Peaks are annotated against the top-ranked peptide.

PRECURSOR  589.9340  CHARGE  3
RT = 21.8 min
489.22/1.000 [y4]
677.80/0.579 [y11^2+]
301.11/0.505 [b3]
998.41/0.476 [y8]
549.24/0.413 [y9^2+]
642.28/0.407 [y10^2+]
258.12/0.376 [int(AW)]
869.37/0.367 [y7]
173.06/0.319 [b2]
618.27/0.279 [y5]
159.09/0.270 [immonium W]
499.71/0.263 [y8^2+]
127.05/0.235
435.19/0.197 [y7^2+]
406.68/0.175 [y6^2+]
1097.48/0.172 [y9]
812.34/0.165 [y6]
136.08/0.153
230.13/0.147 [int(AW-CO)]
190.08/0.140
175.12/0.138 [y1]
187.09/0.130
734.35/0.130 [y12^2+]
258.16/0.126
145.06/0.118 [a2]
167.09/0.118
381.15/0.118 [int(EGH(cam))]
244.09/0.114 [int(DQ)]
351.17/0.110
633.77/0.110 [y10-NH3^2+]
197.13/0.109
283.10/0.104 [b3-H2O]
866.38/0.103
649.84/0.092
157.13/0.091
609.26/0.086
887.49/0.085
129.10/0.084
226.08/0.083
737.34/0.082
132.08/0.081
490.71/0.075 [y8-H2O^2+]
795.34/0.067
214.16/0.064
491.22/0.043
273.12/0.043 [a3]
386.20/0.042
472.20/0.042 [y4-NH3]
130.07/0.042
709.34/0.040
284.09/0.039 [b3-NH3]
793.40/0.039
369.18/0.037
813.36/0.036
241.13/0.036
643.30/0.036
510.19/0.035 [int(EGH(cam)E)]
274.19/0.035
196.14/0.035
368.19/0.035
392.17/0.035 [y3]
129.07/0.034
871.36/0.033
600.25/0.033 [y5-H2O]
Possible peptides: {"GDQIAWVEGH(cam)EPGC(cam)R": "90%"}
Mods: carbamidomethylation on H10 and carbamidomethylation on C14 | Chemical formula: C74H110N24O25S | Error: +0.4 ppm | Explained intensity: 74% | Bond coverage: 12 of 14 | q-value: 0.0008 | Protein match: Prolyl hydroxylase EGLN2 (EGLN2, Q96KS0) | Location: 237-251 | Taxon: Homo sapiens | Precursor neutral mass: 1766.780 Da

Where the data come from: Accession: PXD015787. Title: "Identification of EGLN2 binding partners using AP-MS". Origin (species): Homo sapiens. Experimental condition: material: cell lysate GST pull-down; extract: GST affinity purification, tryptic peptides. The digesting enzyme was trypsin. Acquired on Q Exactive with HCD.